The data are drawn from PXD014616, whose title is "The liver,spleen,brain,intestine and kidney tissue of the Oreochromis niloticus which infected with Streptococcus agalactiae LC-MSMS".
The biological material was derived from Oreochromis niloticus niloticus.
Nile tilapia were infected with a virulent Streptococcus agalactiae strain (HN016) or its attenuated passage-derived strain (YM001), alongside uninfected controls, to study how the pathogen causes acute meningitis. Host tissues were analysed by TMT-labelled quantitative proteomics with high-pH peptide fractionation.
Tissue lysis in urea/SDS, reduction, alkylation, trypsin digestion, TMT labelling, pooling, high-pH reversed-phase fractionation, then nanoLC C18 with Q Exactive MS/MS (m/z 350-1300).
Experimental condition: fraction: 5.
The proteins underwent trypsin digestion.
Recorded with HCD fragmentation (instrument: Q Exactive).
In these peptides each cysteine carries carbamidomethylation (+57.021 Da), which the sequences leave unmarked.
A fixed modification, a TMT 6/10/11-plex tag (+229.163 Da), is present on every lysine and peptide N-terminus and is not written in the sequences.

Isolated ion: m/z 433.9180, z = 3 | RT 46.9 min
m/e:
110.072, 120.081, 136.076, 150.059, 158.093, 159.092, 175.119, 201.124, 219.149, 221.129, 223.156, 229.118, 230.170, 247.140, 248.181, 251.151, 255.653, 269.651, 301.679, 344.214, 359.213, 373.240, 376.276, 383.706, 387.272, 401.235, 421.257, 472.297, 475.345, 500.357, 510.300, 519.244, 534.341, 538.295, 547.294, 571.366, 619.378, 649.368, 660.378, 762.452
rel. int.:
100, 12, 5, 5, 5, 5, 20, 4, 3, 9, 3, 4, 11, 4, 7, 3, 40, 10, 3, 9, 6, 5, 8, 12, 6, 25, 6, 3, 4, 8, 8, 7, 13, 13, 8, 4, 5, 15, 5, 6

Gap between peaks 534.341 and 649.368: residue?
The gap comes to 115.027. The residue that fits is aspartate (D), residue mass 115.027.

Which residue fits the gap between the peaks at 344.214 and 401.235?
It works out to 57.021, which fits glycine (G) (residue mass 57.021).

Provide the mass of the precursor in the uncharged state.
1298.732 Da, calculated as (m/z − 1.00728) × 3.

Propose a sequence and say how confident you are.
1. NGHLDLFVR | 99%

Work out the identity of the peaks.
imm H: 110.07
imm F: 120.08
y1-NH3: 158.09
y1: 175.12
LD-CO internal: 201.12
HL-CO internal: 223.16
LD internal: 229.12
whole tag: 230.17
HL internal: 251.15
b3++: 269.65
b1: 344.21
a2: 373.24
b5++: 383.71
b2: 401.24
y3: 421.26
a3: 510.30
y4: 534.34
b3: 538.30
y5: 649.37
y6: 762.45

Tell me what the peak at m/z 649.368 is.
The signal at m/z 649.368 corresponds to y5, namely the last 5 residues (DLFVR), charge 1+.